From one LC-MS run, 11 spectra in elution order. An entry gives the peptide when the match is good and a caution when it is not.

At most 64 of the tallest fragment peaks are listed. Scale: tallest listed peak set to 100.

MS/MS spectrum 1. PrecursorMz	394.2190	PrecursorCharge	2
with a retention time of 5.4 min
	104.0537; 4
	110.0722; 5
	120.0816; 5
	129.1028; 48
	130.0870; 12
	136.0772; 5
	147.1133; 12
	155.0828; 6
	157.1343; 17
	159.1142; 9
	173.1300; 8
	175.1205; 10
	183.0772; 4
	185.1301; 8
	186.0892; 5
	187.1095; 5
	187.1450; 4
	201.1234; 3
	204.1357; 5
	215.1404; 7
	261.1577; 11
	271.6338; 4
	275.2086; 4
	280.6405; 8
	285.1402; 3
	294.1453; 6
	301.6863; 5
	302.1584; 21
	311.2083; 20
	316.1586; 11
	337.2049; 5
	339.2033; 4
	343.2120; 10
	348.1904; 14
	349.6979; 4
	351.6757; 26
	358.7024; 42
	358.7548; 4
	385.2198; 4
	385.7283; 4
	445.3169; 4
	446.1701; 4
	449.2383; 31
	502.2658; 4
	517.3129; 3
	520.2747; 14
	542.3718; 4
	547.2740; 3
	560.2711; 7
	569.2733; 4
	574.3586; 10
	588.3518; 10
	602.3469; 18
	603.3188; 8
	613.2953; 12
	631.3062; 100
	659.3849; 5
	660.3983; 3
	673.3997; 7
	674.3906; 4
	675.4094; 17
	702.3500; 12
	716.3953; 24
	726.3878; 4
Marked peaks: 147.1133 y1+ | 204.1357 y2+ | 261.1577 y3+ | 348.1904 y4+ | 449.2383 y5+ | 520.2747 y6+ | 603.3188 y7+ | 302.1584 y7++ | 716.3953 y8+ | 358.7024 y8++ | 185.1301 b2+ | 339.2033 b4+ | 129.1028 y1-H2O+ | 130.0870 y1-NH3+ | 187.1095 y2-NH3+ | 502.2658 y6-H2O+ | 349.6979 y8-H2O++ | 157.1343 a2+ | 311.2083 a4+ | 385.2198 precursor-H2O++
Suggested sequence: ALT[Dehydrated]ATSGGK (prob. 90%)
Chemical formula: C33H58N10O12
Error: -0.2 ppm
Bond coverage: 8 of 8

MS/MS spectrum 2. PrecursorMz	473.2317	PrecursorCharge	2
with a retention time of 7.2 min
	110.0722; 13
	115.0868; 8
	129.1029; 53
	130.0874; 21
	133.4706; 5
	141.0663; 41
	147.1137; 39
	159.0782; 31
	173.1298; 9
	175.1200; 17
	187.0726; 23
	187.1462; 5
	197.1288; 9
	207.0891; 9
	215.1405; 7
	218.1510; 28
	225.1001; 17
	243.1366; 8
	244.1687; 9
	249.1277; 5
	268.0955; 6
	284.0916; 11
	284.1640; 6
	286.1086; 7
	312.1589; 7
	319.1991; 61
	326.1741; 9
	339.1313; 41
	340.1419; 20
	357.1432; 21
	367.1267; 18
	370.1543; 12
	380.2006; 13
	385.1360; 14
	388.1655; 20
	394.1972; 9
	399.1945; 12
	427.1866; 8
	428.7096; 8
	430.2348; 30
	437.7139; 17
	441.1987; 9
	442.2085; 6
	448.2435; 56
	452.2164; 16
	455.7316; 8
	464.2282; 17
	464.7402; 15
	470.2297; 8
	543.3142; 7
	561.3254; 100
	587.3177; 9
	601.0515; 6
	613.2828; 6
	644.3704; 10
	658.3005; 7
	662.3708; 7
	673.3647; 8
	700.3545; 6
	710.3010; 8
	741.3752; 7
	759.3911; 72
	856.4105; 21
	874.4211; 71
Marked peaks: 147.1137 y1+ | 218.1510 y2+ | 319.1991 y3+ | 448.2435 y4+ | 561.3254 y5+ | 662.3708 y6+ | 759.3911 y7+ | 380.2006 y7++ | 874.4211 y8+ | 437.7139 y8++ | 187.0726 b2+ | 284.0916 b3+ | 385.1360 b4+ | 129.1029 y1-H2O+ | 130.0874 y1-NH3+ | 430.2348 y4-H2O+ | 543.3142 y5-H2O+ | 644.3704 y6-H2O+ | 741.3752 y7-H2O+ | 856.4105 y8-H2O+ | 428.7096 y8-H2O++ | 367.1267 b4-H2O+ | 710.3010 b7-H2O+ | 159.0782 a2+ | 357.1432 a4+ | 464.2282 precursor-H2O++ | 187.1462 internal TL-CO | 197.1288 internal TL-H2O | 215.1405 internal TL | 243.1366 internal LE | 312.1589 internal D[Dehydrated]TL | 427.1866 internal DD[Dehydrated]TL | 441.1987 internal D[Dehydrated]TLE
Suggested sequence: ADD[Dehydrated]TLETAK (prob. 65%); or ADDT[Dehydrated]LETAK (prob. 20%)
Too few site-determining ions to place the modification firmly.

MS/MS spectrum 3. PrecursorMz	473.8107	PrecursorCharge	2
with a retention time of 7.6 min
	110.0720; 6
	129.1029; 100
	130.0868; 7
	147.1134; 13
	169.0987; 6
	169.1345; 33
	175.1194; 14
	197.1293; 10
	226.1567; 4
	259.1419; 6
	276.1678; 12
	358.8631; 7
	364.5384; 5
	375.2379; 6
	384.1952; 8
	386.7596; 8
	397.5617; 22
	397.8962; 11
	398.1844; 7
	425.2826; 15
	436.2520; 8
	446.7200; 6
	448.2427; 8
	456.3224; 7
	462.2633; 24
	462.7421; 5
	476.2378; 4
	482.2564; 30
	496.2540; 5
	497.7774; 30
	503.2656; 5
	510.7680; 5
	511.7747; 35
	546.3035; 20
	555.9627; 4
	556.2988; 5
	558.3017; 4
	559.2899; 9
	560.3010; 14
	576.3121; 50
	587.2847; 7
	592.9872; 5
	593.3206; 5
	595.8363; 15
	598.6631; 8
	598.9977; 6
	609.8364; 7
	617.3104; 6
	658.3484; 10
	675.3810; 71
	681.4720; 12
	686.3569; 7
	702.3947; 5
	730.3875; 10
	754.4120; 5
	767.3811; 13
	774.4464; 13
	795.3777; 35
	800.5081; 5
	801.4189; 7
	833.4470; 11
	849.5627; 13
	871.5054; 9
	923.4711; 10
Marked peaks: 147.1134 y1+ | 456.3224 y4+ | 681.4720 y6+ | 849.5627 y8+ | 425.2826 y8++ | 800.5081 b8+ | 129.1029 y1-H2O+ | 130.0868 y1-NH3+
Suggested sequence: PPAPKPIVK (prob. 60%); or none of these (prob. 40%)

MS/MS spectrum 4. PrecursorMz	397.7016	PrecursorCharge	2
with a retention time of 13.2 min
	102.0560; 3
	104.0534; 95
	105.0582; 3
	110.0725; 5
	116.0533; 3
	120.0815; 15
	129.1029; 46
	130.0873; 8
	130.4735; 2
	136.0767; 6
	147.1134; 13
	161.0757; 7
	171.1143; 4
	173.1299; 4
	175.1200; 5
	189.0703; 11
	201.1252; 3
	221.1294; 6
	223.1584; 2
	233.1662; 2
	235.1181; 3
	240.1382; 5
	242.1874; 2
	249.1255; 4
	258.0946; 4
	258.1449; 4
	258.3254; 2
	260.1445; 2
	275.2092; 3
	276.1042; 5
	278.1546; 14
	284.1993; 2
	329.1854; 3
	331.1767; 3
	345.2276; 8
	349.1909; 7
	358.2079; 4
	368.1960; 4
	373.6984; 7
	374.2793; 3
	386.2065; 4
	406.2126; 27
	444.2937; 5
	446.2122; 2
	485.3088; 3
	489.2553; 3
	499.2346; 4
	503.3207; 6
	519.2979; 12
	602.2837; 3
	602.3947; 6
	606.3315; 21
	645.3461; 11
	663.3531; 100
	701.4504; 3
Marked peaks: 147.1134 y1+ | 278.1546 y2+ | 349.1909 y3+ | 406.2126 y4+ | 519.2979 y5+ | 606.3315 y6+ | 663.3531 y7+ | 189.0703 b2+ | 276.1042 b3+ | 446.2122 b5+ | 129.1029 y1-H2O+ | 130.0873 y1-NH3+ | 260.1445 y2-H2O+ | 645.3461 y7-H2O+ | 258.0946 b3-H2O+ | 499.2346 b6-H2O+ | 161.0757 a2+ | 171.1143 internal IG | 173.1299 internal SI-CO | 201.1252 internal SI | 258.1449 internal GSI | 329.1854 internal SIGA | 104.0534 immonium M | 105.0582 immonium M 13C
Suggested sequence: MGSIGAMK (prob. 99%)
Chemical formula: C32H59N9O10S2
Error: +7.6 ppm
Bond coverage: 7 of 7
Termini: one end was not made by the enzyme

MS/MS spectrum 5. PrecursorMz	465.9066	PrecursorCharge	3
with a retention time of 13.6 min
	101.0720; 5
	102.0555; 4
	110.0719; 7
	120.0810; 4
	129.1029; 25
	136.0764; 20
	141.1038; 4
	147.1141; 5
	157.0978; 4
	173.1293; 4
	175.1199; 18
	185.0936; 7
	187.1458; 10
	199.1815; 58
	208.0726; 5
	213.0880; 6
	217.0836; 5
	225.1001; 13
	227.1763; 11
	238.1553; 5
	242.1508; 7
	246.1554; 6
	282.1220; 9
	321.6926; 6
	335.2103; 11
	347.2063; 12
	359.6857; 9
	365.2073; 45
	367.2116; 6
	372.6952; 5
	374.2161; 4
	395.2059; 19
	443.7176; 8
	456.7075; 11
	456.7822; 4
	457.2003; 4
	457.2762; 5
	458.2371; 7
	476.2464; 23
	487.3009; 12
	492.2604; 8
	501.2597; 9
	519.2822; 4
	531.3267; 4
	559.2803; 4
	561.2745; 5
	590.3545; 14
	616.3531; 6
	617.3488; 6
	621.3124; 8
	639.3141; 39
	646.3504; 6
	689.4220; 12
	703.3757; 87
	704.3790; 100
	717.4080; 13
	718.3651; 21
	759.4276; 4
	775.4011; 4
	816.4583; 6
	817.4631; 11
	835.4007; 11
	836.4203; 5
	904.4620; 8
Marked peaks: 175.1199 y1+ | 246.1554 y2+ | 347.2063 y3+ | 476.2464 y4+ | 639.3141 y5+ | 904.4620 y8+ | 501.2597 y9++ | 225.1001 b2+ | 282.1220 b3+ | 395.2059 b4+ | 492.2604 b5+ | 458.2371 y4-H2O+ | 367.2116 a4+ | 102.0555 immonium E | 110.0719 immonium H | 136.0764 immonium Y
Suggested sequence: SHGLPPS[Dehydrated]VYETAR (prob. 85%); or none of these (prob. 15%)
Chemical formula: C62H94N18O19
Error: +2.7 ppm
Bond coverage: 9 of 12

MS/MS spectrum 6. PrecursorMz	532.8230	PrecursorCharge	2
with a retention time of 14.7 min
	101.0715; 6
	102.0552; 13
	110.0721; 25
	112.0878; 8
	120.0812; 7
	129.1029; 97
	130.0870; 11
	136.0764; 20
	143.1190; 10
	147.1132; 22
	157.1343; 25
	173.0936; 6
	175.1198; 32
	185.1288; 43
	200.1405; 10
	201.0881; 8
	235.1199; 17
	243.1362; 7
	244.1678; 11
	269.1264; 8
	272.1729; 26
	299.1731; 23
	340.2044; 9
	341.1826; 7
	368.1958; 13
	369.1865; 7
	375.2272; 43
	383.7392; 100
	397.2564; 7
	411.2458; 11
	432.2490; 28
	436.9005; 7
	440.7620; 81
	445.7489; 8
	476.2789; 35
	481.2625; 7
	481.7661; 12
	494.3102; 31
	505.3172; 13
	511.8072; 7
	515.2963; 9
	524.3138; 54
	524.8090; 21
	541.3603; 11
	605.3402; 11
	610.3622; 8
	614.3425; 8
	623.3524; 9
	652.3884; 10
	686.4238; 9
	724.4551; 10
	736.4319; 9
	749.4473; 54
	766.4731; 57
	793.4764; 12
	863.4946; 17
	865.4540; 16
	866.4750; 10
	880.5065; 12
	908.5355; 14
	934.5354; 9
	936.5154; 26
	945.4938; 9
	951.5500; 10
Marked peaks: 175.1198 y1+ | 272.1729 y2+ | 541.3603 y4+ | 766.4731 y6+ | 383.7392 y6++ | 880.5065 y7+ | 440.7620 y7++ | 951.5500 y8+ | 476.2789 y8++ | 185.1288 b2+ | 299.1731 b3+ | 793.4764 b7+ | 411.2458 y3-NH3+ | 652.3884 y5-NH3+ | 749.4473 y6-NH3+ | 375.2272 y6-NH3++ | 863.4946 y7-NH3+ | 432.2490 y7-NH3++ | 934.5354 y8-NH3+ | 157.1343 a2+ | 524.3138 precursor-NH3++ | 101.0715 immonium Q | 112.0878 immonium R-NH3
Suggested sequence: LANPQIRPR (prob. 99%)
Chemical formula: C46H81N17O12
Error: +6.0 ppm
Bond coverage: 6 of 8
Termini: one end was not made by the enzyme

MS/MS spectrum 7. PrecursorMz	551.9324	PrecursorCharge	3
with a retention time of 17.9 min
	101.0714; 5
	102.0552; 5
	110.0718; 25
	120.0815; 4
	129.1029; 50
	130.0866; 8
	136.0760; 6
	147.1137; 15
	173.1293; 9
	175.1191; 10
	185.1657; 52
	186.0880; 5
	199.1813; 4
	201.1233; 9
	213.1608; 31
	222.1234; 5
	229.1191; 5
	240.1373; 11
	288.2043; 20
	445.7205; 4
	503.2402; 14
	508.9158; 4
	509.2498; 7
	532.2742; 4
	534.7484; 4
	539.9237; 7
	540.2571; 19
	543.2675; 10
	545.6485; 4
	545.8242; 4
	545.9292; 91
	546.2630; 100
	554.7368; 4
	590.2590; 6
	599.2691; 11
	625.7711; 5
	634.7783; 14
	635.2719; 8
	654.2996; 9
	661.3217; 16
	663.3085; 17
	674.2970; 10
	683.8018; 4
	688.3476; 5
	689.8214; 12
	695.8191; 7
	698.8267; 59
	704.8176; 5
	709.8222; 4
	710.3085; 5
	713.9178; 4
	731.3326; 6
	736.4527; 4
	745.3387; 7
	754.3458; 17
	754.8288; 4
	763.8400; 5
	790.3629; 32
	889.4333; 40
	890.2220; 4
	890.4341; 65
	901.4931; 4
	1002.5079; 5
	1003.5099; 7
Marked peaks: -
Suggested sequence: no confident match

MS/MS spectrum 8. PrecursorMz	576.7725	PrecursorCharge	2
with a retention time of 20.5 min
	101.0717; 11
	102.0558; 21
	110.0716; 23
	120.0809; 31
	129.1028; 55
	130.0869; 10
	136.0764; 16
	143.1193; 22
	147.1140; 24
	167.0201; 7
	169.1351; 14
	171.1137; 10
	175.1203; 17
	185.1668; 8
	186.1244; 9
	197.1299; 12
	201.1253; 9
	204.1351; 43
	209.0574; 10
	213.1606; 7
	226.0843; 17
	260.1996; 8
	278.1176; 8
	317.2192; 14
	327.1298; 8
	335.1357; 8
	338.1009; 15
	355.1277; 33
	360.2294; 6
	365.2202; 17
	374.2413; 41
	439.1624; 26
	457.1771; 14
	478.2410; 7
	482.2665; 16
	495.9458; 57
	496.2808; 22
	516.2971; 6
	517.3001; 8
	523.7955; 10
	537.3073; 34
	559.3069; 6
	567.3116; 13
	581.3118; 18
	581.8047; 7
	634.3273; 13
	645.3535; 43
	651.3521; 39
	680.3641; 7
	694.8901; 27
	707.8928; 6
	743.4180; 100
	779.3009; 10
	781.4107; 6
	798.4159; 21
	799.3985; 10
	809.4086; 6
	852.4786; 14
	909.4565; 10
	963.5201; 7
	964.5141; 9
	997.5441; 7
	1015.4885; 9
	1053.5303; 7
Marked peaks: 147.1140 y1+ | 204.1351 y2+ | 317.2192 y3+ | 374.2413 y4+ | 537.3073 y5+ | 651.3521 y6+ | 798.4159 y7+ | 226.0843 b2+ | 355.1277 b3+ | 779.3009 b6+ | 129.1028 y1-H2O+ | 130.0869 y1-NH3+ | 186.1244 y2-H2O+ | 634.3273 y6-NH3+ | 909.4565 y8-H2O+ | 209.0574 b2-NH3+ | 338.1009 b3-NH3+ | 327.1298 a3+ | 335.1357 internal NYG | 102.0558 immonium E | 120.0809 immonium F | 136.0764 immonium Y
Suggested sequence: E[Dehydrated]NEFNYGLGK (prob. 70%); or ENE[Dehydrated]FNYGLGK (prob. 20%)
Too few site-determining ions to place the modification firmly.

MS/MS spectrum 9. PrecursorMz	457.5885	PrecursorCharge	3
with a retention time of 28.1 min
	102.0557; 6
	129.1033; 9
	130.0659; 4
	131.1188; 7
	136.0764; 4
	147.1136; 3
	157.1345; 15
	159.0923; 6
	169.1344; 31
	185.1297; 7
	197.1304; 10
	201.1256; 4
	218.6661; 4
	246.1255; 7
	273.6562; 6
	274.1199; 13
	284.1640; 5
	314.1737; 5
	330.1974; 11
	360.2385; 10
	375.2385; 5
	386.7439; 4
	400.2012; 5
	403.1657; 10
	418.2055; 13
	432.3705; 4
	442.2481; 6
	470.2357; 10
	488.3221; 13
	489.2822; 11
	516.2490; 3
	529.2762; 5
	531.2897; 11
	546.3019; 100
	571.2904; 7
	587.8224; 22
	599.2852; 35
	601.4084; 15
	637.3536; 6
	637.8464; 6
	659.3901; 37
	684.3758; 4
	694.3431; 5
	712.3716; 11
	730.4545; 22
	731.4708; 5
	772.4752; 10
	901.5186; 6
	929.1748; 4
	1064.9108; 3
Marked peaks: 147.1136 y1+ | 360.2385 y3+ | 489.2822 y4+ | 546.3019 y5+ | 273.6562 y5++ | 659.3901 y6+ | 330.1974 y6++ | 772.4752 y7+ | 386.7439 y7++ | 901.5186 y8+ | 587.8224 y10++ | 637.3536 y11++ | 197.1304 b2+ | 284.1640 b3+ | 599.2852 b5+ | 712.3716 b6+ | 129.1033 y1-H2O+ | 529.2762 y5-NH3+ | 169.1344 a2+ | 571.2904 a5+ | 684.3758 a6+ | 246.1255 internal SW-CO | 274.1199 internal SW | 403.1657 internal SWE | 516.2490 internal SWEL | 102.0557 immonium E | 159.0923 immonium W
Suggested sequence: PVSWELLGEGRK (prob. 99%)
Chemical formula: C62H99N17O18
Error: +6.0 ppm
Bond coverage: 10 of 11
Termini: one end was not made by the enzyme

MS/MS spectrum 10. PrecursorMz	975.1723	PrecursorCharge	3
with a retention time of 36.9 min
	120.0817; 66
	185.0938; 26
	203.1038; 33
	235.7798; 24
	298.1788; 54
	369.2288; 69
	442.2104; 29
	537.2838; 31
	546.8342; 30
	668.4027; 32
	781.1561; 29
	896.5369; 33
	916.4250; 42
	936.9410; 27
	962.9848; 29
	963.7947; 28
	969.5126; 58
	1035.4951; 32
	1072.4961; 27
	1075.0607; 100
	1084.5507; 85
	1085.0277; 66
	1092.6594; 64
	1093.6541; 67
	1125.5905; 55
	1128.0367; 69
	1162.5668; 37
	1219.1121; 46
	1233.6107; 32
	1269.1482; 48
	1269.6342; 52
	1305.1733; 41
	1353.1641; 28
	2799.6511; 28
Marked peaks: 369.2288 y3+ | 896.5369 y8+ | 1092.6594 y10+ | 546.8342 y10++ | 1075.0607 y19++ | 1125.5905 y20++ | 1269.1482 y22++ | 203.1038 b2+ | 916.4250 b16++ | 185.0938 b2-H2O+ | 298.1788 b3-H2O+ | 1269.6342 b23-NH3++ | 969.5126 precursor-NH3+++ | 120.0817 immonium F | 1093.6541 y10+ 13C
Suggested sequence: TTLATWTPKGPEFSYEPVDVSLIPPR, carrying a sodium ion in place of a proton (+21.982 Da) at an undetermined site (prob. 40%); or none of these (prob. 60%)

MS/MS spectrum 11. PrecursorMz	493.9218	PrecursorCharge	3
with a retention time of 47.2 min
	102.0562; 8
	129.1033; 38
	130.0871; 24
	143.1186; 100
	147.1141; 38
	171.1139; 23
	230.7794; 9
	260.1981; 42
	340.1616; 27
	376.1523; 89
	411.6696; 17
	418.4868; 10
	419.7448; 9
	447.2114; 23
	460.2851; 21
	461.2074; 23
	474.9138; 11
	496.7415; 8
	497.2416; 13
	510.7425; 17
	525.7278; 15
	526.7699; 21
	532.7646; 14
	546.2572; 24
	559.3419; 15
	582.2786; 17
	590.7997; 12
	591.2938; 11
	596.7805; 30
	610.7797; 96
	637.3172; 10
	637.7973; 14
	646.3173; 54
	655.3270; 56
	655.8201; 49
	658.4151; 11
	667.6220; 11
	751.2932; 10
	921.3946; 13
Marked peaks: 147.1141 y1+ | 260.1981 y2+ | 460.2851 y4+ | 559.3419 y5+ | 658.4151 y6+ | 526.7699 y10++ | 590.7997 y11++ | 655.3270 y12++ | 474.9138 y13+++ | 171.1139 b2+ | 751.2932 b7+ | 921.3946 b9+ | 129.1033 y1-H2O+ | 130.0871 y1-NH3+ | 582.2786 y11-NH3++ | 646.3173 y12-H2O++ | 143.1186 a2+ | 102.0562 immonium E
Suggested sequence: GIEQAVDAVVAELK, carrying a calcium ion in place of two protons (+37.947 Da) at an undetermined site (prob. 90%)

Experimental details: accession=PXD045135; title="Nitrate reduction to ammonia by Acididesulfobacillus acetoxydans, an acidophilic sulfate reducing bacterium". Material from Acididesulfobacillus acetoxydans was analysed. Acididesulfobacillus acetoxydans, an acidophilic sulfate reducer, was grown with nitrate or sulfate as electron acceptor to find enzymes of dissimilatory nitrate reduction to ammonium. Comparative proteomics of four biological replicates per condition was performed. Conditions of this sample: strain: DSM 29876; material: cells; medium: anoxic basal medium with glycerol and yeast extract; time: mid-exponential phase; treatment: nitrate as electron acceptor (20 mM nitrate). Protease for the digest: trypsin. Instrument used: Orbitrap Exploris 480. Fragmentation used: HCD.